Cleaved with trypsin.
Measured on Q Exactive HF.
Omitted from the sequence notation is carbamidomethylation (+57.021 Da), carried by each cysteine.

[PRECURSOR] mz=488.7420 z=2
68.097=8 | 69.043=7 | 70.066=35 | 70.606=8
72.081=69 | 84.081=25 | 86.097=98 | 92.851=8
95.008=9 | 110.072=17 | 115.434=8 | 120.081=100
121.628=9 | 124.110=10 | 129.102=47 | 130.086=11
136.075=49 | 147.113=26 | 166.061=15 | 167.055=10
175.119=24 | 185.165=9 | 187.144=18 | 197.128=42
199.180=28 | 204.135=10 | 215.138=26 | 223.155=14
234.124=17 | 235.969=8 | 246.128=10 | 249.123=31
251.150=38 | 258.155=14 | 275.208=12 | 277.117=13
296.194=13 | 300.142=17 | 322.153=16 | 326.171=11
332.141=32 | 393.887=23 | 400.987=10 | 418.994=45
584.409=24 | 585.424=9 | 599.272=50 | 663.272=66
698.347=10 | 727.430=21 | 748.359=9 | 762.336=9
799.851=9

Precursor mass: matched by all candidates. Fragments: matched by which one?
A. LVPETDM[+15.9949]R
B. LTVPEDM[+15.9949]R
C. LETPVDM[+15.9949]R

It is B, LTVPEDM[+15.9949]R.

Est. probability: 0.95
Identified fragments:
86.10: imm L/I
72.08: imm V
663.27: y5
599.27: y5-64
197.13: b2-18
70.07: imm P
332.14: y5(2+)
215.14: b2
175.12: y1
187.14: a2
300.14: y5-64(2+)
322.15: y2
258.16: y2-64
296.19: b3-18
326.17: int(VPE)
698.35: y6-64
762.34: y6